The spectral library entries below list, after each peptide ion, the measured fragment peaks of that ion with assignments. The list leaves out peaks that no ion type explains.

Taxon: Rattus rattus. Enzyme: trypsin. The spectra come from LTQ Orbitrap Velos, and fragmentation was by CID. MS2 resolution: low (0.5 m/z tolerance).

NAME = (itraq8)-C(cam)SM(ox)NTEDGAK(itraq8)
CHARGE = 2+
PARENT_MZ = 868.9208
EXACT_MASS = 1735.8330
451.4 ... 31 y1
534.3 ... 8 b2-H2O
552.4 ... 9 b2
579.4 ... 100 y3
580.4 ... 14 y3 isotope
694.5 ... 23 y4
695.4 ... 10 y4 isotope
823.5 ... 20 y5
824.4 ... 12 y5 isotope
1043.6 ... 10 b6
1158.5 ... 68 b7
1159.5 ... 28 b7 isotope
1272.6 ... 12 y9
1286.6 ... 18 b9
1287.6 ... 9 b9 isotope
ID confidence: 0.99

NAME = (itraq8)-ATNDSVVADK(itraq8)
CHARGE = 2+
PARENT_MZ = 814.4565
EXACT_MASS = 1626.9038
376.4 ... 27 b1
451.3 ... 83 y1
452.3 ... 11 y1 isotope
566.3 ... 15 y2
591.5 ... 17 b3
637.4 ... 34 y3
638.4 ... 8 y3 isotope
688.5 ... 7 b4-H2O
706.5 ... 75 b4
707.5 ... 20 b4 isotope
736.5 ... 17 y4
737.5 ... 6 y4 isotope
765.5 ... 15 a5
775.4 ... 11 b5-H2O
835.5 ... 9 y5
864.6 ... 6 a6
874.5 ... 15 b6-H2O
892.6 ... 33 b6
922.5 ... 74 y6
923.6 ... 16 y6 isotope
991.7 ... 24 b7
992.6 ... 10 b7 isotope
1037.7 ... 8 y7
1062.4 ... 21 b8
1063.4 ... 9 b8 isotope
1151.8 ... 9 y8
1159.8 ... 6 b9-H2O
1177.6 ... 100 b9
1178.6 ... 26 b9 isotope
1252.8 ... 19 y9
1253.7 ... 12 y9 isotope
ID confidence: 0.99

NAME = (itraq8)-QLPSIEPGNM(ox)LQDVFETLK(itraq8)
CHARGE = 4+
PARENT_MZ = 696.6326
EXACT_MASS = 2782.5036
433.4 ... 13 b1 or y1-H2O
451.4 ... 55 y1
452.3 ... 9 y1 isotope
486.9 ... 11 b6^2
546.4 ... 37 b2
564.4 ... 11 y2
565.4 ... 5 y2 isotope
665.5 ... 10 y3
666.5 ... 5 y3 isotope
712.5 ... 9 b4-H2O
730.5 ... 8 b4
772.6 ... 10 y10^2
794.6 ... 5 y4
897.7 ... 8 y13-H2O^2
906.8 ... 100 y13^2
941.6 ... 6 y5
954.6 ... 9 b6-H2O
955.7 ... 4 b6-H2O isotope
971.3 ... 14 y14^2
972.6 ... 48 b6
973.6 ... 19 b6 isotope
ID confidence: 0.99

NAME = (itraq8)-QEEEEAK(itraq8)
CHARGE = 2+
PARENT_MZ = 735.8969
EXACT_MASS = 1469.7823
433.3 ... 100 b1
451.4 ... 35 y1
522.5 ... 58 y2
523.4 ... 26 y2 isotope
534.4 ... 42 a2
562.3 ... 82 b2
651.5 ... 59 y3
691.4 ... 35 b3
780.6 ... 21 y4
820.4 ... 77 b4
909.7 ... 23 y5
949.4 ... 60 b5
1020.5 ... 20 b6
ID confidence: 0.99